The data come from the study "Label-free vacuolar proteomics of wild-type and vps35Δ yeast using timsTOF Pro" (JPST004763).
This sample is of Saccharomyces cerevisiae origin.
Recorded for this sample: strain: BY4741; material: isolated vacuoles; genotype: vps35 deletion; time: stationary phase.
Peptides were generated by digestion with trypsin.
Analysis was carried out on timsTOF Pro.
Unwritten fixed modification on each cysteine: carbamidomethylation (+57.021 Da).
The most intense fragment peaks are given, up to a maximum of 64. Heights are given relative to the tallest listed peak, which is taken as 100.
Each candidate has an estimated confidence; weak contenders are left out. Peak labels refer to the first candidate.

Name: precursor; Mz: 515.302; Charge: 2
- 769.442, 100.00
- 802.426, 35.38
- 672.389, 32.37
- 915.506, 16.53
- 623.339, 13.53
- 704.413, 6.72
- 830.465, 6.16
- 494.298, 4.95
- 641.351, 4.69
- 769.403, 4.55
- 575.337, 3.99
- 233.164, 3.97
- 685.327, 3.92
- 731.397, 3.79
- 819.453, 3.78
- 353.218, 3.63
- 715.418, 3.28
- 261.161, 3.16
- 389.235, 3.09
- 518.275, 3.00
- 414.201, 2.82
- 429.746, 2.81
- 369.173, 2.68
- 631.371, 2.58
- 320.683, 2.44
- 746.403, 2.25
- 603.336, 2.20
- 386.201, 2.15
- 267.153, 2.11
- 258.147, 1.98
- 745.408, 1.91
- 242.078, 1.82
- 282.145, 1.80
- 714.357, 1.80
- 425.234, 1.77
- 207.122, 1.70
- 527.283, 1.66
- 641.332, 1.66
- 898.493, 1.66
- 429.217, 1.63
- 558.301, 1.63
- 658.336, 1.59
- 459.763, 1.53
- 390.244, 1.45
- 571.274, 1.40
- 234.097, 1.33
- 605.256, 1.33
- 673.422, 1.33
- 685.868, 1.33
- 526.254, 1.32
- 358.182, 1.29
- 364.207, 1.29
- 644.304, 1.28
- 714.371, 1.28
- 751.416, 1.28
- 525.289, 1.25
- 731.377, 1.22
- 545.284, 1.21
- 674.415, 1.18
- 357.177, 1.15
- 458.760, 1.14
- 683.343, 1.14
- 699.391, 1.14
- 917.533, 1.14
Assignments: 389.235 [y(3) +IEK] | 575.337 [y(5) +SV] | 672.389 [y(6) +P] | 769.442 [y(7) +P] | 458.760 [y(8)^2 +F] | 261.161 [b(2) +IF] | 258.147 [y(2)-H2O] | 898.493 [y(8)-H2O] | 233.164 [a(2)] | 282.145 [PPS internal] | 494.298 [PPSVI internal] | 623.339 [PPSVIE internal]
First choice: IFPPSVIEK
Confidence: 0.99
Elemental formula: C50H80N10O13 | Matched intensity: 52% | Bonds covered: 5 of 8 | From protein: Vesicular-fusion protein SEC18 (SEC18, P18759) | Observed mass: 1028.589 Da | Order not shown by the fragments: S5-V6, I7-K9